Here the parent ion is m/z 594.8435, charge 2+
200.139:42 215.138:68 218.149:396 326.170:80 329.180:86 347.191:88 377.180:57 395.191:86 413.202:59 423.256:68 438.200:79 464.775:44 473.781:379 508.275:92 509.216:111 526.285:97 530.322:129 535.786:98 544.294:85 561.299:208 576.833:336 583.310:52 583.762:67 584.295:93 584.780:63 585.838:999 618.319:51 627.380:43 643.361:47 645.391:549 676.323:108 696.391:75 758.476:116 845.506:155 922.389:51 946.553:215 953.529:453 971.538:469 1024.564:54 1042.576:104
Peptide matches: {"EITSLGLKEAK": "medium, 70%", "ELTSLGLKEAK": "very low, 30%"}
Leucine and isoleucine cannot be told apart here.
Peak identities, assuming the first:
218.15 → y2
347.19 → y3
645.39 → y6
758.48 → y7
845.51 → y8
423.26 → y8²⁺
946.55 → y9
473.78 → y9²⁺
530.32 → y10²⁺
544.29 → b5
971.54 → b9
1042.58 → b10
200.14 → y2-H2O
329.18 → y3-H2O
627.38 → y6-H2O
464.78 → y9-H2O²⁺
326.17 → b3-H2O
413.20 → b4-H2O
526.29 → b5-H2O
583.31 → b6-H2O
696.39 → b7-H2O
953.53 → b9-H2O
1024.56 → b10-H2O
215.14 → a2
585.84 → p-H2O²⁺

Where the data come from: The proteins had been digested by trypsin. Fragmentation: CID; instrument: LTQ Orbitrap Velos.